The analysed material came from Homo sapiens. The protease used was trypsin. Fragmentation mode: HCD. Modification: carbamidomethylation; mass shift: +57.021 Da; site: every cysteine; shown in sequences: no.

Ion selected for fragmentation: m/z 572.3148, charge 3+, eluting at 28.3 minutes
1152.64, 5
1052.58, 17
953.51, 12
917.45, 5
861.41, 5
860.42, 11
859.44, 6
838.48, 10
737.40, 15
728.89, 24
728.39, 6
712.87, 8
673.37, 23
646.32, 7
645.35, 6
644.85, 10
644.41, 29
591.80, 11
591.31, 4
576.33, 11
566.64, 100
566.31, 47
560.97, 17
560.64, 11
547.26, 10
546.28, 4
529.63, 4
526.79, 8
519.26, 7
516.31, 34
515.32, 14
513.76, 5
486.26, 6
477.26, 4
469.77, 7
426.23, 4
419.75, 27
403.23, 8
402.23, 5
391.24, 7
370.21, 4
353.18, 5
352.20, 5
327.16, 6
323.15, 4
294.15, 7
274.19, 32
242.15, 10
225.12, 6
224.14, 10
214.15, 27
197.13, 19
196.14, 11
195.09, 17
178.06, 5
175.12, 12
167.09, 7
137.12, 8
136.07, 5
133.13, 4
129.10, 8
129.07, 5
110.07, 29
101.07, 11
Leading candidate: QLQGHVVDGHKLEVR
Match probability: 99%
Mods: none
Chemical formula: C74H123N25O22
Mass error: -2.8 ppm
Intensity explained: 81%
Bonds covered: 14 of 14
Protein: Probable RNA-binding protein 19 (RBM19, Q9Y4C8)
Neutral mass: 1713.923 Da
Order not fixed by the main ion series: none
Fragment matches: [(101.07, "a1"), (110.07, "immonium H"), (167.09, "GH-CO internal"), (175.12, "y1"), (195.09, "GH internal"), (214.15, "a2"), (224.14, "b2-H2O"), (225.12, "b2-NH3"), (242.15, "b2"), (274.19, "y2"), (294.15, "GHV internal"), (323.15, "QGH internal"), (352.20, "b3-H2O"), (353.18, "b3-NH3"), (370.21, "b3"), (391.24, "y6(2+)"), (403.23, "y3"), (419.75, "y7(2+)"), (477.26, "y8(2+)"), (516.31, "y4"), (526.79, "y9(2+)"), (529.63, "y14(3+)"), (546.28, "b5-H2O"), (547.26, "b5-NH3"), (566.31, "parent-H2O(3+)"), (566.64, "parent-NH3(3+)"), (576.33, "y10(2+)"), (591.31, "b11-H2O(2+)"), (591.80, "b11-NH3(2+)"), (644.41, "y5"), (644.85, "y11(2+)"), (645.35, "b6-H2O"), (646.32, "b6-NH3"), (673.37, "y12(2+)"), (712.87, "b13-NH3(2+)"), (728.39, "y13-H2O(2+)"), (728.89, "y13-NH3(2+)"), (737.40, "y13(2+)"), (838.48, "y7"), (859.44, "b8-H2O"), (860.42, "b8-NH3"), (917.45, "b9-NH3"), (953.51, "y8"), (1052.58, "y9")]